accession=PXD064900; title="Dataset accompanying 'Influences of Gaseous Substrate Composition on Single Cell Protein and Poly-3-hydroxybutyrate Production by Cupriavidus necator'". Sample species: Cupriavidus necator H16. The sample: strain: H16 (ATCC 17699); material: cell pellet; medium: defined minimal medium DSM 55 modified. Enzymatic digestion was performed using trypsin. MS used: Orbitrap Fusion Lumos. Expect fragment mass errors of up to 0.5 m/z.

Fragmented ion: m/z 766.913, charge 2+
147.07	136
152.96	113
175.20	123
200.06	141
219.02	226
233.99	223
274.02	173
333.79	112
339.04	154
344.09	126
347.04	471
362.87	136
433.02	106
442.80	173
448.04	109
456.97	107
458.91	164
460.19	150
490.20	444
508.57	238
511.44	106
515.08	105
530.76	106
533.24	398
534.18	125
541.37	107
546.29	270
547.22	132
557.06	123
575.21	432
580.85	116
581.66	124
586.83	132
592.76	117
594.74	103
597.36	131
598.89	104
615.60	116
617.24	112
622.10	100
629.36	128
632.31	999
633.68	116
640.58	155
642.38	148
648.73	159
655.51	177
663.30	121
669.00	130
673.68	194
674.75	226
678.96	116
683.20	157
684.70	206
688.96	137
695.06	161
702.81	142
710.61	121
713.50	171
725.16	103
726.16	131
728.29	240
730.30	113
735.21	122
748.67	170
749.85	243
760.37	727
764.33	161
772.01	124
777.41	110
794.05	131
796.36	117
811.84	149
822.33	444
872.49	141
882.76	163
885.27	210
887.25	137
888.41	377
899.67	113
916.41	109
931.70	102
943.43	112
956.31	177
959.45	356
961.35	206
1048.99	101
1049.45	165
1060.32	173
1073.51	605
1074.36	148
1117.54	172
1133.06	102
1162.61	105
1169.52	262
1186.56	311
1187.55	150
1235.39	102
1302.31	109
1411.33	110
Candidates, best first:
* FAQLNAQQVTSAVR	0.99
PTMs: none | Molecular formula: C66H109N21O21 | Intensity explained: 33% | Bond coverage: 10 of 13 | Protein's organism: Cupriavidus necator | Measured neutral mass: 1531.811 Da
Annotation: 175.20: y1, 219.02: b2, 274.02: y2, 347.04: b3, 460.19: b4, 533.24: y5, 534.18: y5 iso1, 546.29: a5, 617.24: a6, 632.31: y6, 760.37: y7, 888.41: y8, 959.45: y9, 1073.51: y10, 1074.36: y10 iso1, 1169.52: y11-NH3, 1186.56: y11, 1187.55: y11 iso1